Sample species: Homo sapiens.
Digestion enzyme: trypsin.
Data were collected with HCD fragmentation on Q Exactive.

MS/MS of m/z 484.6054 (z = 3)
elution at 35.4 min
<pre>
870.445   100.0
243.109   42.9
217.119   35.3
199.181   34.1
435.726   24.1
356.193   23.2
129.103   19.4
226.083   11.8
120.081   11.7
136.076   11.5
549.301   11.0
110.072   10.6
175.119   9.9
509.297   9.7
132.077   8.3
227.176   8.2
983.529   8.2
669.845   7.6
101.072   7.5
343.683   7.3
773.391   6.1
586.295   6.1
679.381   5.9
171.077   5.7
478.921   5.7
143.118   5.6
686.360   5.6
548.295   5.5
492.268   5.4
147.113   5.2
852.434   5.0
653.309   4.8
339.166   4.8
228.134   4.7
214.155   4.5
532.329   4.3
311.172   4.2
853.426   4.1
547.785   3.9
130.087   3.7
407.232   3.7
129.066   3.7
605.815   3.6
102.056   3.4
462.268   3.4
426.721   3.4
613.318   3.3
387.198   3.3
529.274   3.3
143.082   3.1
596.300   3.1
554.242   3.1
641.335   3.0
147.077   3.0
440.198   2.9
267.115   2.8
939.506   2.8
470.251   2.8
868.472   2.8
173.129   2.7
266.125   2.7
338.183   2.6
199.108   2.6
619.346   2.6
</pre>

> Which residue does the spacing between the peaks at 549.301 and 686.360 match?
The distance between the peaks is 137.059, which fits the residue mass of histidine (H), 137.059.

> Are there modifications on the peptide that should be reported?
The answer is no.

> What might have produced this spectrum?
ILNQIPSHSSSIR (0.99)

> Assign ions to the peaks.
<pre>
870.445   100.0 y8
243.109   42.9 internal-NQ
217.119   35.3 unknown
199.181   34.1 a2
435.726   24.1 y8^2
356.193   23.2 internal-LNQ
129.103   19.4 unknown
226.083   11.8 unknown
120.081   11.7 unknown
136.076   11.5 unknown
549.301   11.0 y5
110.072   10.6 H immonium
175.119   9.9 y1
509.297   9.7 unknown
132.077   8.3 unknown
227.176   8.2 b2
983.529   8.2 y9
669.845   7.6 unknown
101.072   7.5 Q immonium
343.683   7.3 y6^2
773.391   6.1 y7
586.295   6.1 unknown
679.381   5.9 unknown
171.077   5.7 unknown
478.921   5.7 unknown
143.118   5.6 unknown
686.360   5.6 y6
548.295   5.5 unknown
492.268   5.4 y9^2
147.113   5.2 unknown
852.434   5.0 y8-18
653.309   4.8 unknown
339.166   4.8 unknown
228.134   4.7 internal-LN
214.155   4.5 unknown
532.329   4.3 unknown
311.172   4.2 unknown
853.426   4.1 y8-17
547.785   3.9 y10-17^2
130.087   3.7 unknown
407.232   3.7 unknown
129.066   3.7 unknown
605.815   3.6 unknown
102.056   3.4 unknown
462.268   3.4 y4
426.721   3.4 y8-18^2
613.318   3.3 y11^2
387.198   3.3 y7^2
529.274   3.3 unknown
143.082   3.1 unknown
596.300   3.1 unknown
554.242   3.1 unknown
641.335   3.0 unknown
147.077   3.0 unknown
440.198   2.9 unknown
267.115   2.8 unknown
939.506   2.8 unknown
470.251   2.8 unknown
868.472   2.8 unknown
173.129   2.7 unknown
266.125   2.7 unknown
338.183   2.6 unknown
199.108   2.6 unknown
619.346   2.6 unknown
</pre>

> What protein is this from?
Collagen alpha-1(XIV) chain (COL14A1, Q05707), residues 1638 to 1650.

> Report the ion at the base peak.
m/z 870.445: y8, the last 8 residues (PSHSSSIR), charge 1+.

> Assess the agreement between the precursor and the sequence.
+3.5 ppm, based on a calculated m/z of 484.6037.

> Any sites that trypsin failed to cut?
Zero missed sites.